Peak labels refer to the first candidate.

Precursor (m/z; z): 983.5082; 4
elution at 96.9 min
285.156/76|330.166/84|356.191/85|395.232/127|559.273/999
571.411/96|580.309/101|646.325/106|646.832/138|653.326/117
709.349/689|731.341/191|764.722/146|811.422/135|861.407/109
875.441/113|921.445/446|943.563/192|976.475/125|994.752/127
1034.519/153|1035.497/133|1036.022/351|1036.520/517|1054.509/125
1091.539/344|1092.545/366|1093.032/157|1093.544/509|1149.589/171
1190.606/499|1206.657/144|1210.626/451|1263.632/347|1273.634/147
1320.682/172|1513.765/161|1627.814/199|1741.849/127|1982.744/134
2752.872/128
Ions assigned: y5 (559.27) | y11 (1210.63) | y18^2 (1036.02) | y19^2 +N (1093.03) | y20^2 +I (1149.59) | y22^2 +DL (1263.63) | b5 (580.31) | b6 +E (709.35) | b8 +PD (921.45) | b9 +L (1034.52) | b10 +G (1091.54) | b11 +V (1190.61) | b12^2 +T (646.33) | b19^2 (1036.52) | b12-H2O (1273.63) | internal-TID (330.17) | b12^2 13C (646.83) | b10 13C (1092.55)
Candidates:
* HDLLTEPDLGVTIDLINPDTYRIDPNVLLDPADEK via the M+1 peak (prob. 90%)
Elemental formula: C174H277N43O60
Monoisotopic mass: 3928.9946 Da
Bond coverage: 14 of 34
Observed mass: 3930.004 Da (M+1 peak)

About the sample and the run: Derived from Homo sapiens. Experimental condition: strain: U2OS; treatment: hydroxyurea; time: 2 h; extract: His10-SUMO-2 conjugate purification (denaturing). For digestion, trypsin was used. Fragmentation was done with HCD.